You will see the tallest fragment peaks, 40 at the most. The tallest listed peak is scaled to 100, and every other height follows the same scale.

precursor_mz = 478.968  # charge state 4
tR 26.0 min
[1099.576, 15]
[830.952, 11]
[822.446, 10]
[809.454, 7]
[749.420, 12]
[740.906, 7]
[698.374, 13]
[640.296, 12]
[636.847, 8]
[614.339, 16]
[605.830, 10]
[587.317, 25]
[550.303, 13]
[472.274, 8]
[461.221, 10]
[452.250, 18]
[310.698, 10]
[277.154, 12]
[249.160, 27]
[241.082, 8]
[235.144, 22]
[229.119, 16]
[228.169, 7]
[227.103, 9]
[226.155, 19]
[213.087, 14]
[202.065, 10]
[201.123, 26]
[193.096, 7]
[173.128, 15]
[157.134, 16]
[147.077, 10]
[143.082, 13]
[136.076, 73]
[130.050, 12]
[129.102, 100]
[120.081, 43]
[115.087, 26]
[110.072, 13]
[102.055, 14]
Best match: VEEEFPDLSKHNNHM[+15.9949]A, toss-up, 60%
Interpreted peaks: 102.06 is immonium E | 110.07 is immonium H | 120.08 is immonium F | 201.12 is a2 | 229.12 is b2 | 640.30 is y11^2+

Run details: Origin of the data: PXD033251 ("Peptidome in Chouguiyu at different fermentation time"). The material is from Siniperca chuatsi. Conditions of this sample: material: fermented fish (Chouguiyu); treatment: spontaneous fermentation; time: 8 days fermentation; extract: peptide extract (0.01 M HCl, ethanol deproteinised). Peptides analyzed as is, no protease digest. The spectra come from Q Exactive HF, and fragmentation was by HCD.